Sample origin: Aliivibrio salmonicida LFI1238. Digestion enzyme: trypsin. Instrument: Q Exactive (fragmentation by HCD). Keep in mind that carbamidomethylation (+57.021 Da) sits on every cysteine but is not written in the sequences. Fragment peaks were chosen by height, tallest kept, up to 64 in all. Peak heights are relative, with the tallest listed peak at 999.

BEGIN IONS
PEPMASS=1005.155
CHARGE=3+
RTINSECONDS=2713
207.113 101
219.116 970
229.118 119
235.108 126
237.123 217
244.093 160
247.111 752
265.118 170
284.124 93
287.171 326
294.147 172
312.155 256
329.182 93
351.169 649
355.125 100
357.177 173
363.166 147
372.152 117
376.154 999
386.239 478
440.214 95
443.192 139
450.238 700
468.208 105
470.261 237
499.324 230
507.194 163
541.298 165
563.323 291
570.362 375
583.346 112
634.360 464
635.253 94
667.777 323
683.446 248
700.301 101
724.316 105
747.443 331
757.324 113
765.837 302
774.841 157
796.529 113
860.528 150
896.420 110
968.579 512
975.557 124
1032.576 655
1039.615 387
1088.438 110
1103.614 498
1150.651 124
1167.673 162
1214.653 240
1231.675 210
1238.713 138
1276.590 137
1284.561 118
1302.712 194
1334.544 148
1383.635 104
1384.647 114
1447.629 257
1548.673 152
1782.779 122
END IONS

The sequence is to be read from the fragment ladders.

The precursor's neutral mass is 3012.443 Da, given m/z 1005.155 and charge 3+.

y ions read from the C-terminal end; the starting point is water plus a proton (19.018):
y2 294.147: +275.129 = a gap that fits F + Q, or K + M(+15.99) (order open)
y3 351.169: +57.022 = G
y4 450.238: +99.069 = V
y5 563.323: +113.085 = L/I
y6 634.360: +71.037 = A
y7 747.443: +113.083 = L/I
y8 860.528: +113.085 = L/I
y9 975.557: +115.029 = D
y10 1032.576: +57.019 = G
y11 1103.614: +71.038 = A
y12 1231.675: +128.061 = Q
y13 1302.712: +71.037 = A
From: last y ion; to: whole peptide (MH+); difference: 1710.74 = a gap, left open

With a proton (1.007) as the starting point, the b ladder from the N-terminus reads:
b2 247.111: +246.104 = a gap that fits M(+15.99) + V (order open)
b3 376.154: +129.043 = E
b4 507.194: +131.040 = M
b5 635.253: +128.059 = Q
b ion 1334.544: +699.291 = a gap, left open
b ion 1447.629: +113.085 = L/I
b ion 1548.673: +101.044 = T
b ion 1782.779: +234.106 = a gap that fits A + Y, or F + S, or H + P (order open)

Across the two ladders, b 1548.673 to the complement of y 1302.712: 163.07 = Y

Result: <246.104>EMQ<699.291>LTYAQAGDLLALVG<275.129>, incomplete where a mass is shown. Read L as L or I.

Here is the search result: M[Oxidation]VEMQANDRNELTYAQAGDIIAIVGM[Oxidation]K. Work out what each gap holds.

The gap of 246.104 is M[Oxidation]V, calculated 246.104.
The gap of 699.291 is ANDRNE, calculated 699.294.
The gap of 275.129 is M[Oxidation]K, calculated 275.130.
The peptide's calculated mass is 3012.435 Da.

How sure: 99%
Peak identities: [(294.15, "y2"), (351.17, "y3"), (450.24, "y4"), (563.32, "y5"), (634.36, "y6"), (747.44, "y7"), (860.53, "y8"), (975.56, "y9"), (1032.58, "y10"), (1103.61, "y11"), (1231.68, "y12"), (1302.71, "y13"), (247.11, "b2"), (376.15, "b3"), (507.19, "b4"), (635.25, "b5"), (1334.54, "b11"), (667.78, "b11^2"), (1447.63, "b12"), (724.32, "b12^2"), (1548.67, "b13"), (774.84, "b13^2"), (1782.78, "b15"), (287.17, "y3-CH4SO"), (386.24, "y4-CH4SO"), (499.32, "y5-CH4SO"), (570.36, "y6-CH4SO"), (683.45, "y7-CH4SO"), (796.53, "y8-CH4SO"), (968.58, "y10-CH4SO"), (1039.62, "y11-CH4SO"), (1167.67, "y12-CH4SO"), (1214.65, "y12-NH3"), (1238.71, "y13-CH4SO"), (312.16, "b3-CH4SO"), (443.19, "b4-CH4SO"), (1383.64, "b12-CH4SO"), (765.84, "b13-H2O^2"), (219.12, "a2"), (207.11, "YA-CO internal"), (229.12, "VE internal"), (235.11, "YA internal"), (237.12, "TY-CO internal"), (244.09, "NE internal"), (265.12, "TY internal"), (357.18, "NEL internal"), (363.17, "YAQ internal"), (372.15, "QAGD internal"), (1384.65, "b12-CH4SO 13C")]